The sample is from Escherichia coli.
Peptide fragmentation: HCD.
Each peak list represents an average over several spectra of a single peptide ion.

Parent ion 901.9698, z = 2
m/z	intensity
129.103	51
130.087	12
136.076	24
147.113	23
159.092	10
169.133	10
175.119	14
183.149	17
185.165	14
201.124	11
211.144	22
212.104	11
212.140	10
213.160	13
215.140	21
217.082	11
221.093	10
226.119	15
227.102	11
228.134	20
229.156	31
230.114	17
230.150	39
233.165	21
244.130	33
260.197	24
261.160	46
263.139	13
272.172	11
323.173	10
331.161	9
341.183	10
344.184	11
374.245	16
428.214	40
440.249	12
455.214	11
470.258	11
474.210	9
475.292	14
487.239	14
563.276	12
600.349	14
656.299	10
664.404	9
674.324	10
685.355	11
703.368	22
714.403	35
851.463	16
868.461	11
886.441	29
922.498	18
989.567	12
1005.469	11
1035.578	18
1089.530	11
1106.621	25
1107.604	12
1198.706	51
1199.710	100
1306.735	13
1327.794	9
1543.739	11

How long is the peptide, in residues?
Residues: 16.

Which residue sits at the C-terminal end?
It is lysine (K).

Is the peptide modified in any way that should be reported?
No.

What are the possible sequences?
{"YGFESLALAHPEIDIK": 0.99}

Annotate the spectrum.
y1 = 147.113, y2 = 260.197, y6 = 714.403, y7 = 851.463, y8 = 922.498, y9 = 1035.578, y10 = 1106.621, y12 = 1306.735, b2 = 221.093, b10 = 1089.530, b14 = 1543.739, y1-H2O = 129.103, y1-NH3 = 130.087, immonium Y = 136.076

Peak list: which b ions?
b2, b10 and b14.